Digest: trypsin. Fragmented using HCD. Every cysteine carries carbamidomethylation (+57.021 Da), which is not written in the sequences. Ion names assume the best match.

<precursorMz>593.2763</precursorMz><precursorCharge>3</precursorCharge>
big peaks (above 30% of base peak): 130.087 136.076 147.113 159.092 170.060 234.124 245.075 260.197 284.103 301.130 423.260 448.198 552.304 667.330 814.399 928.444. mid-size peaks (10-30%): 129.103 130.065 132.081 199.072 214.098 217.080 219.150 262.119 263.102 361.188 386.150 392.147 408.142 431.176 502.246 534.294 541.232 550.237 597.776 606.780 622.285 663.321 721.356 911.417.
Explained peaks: y1 at 147.113, y2 at 260.197, y3 at 423.260, y4 at 552.304, y5 at 667.330, y6 at 814.399, y7 at 928.444, b2 at 301.130, b3 at 448.198, y1-H2O at 129.103, y1-NH3 at 130.087, y4-H2O at 534.294, y7-NH3 at 911.417, b2-NH3 at 284.103, b3-NH3 at 431.176, internal-SE-H2O at 199.072, internal-SE at 217.080, internal-NF-CO at 234.124, internal-DE at 245.075, internal-NF at 262.119, internal-FD at 263.102, internal-NFV at 361.188, internal-FDE at 392.147, internal-DEY at 408.142, imm(Y) at 136.076, imm(W) at 159.092
Interpretation: WNFVSSENFDEYLK - firm
Mods: none
Precursor error: +4.2 ppm
Cleavages seen: 9 of 13
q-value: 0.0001
Observed mass: 1776.807 Da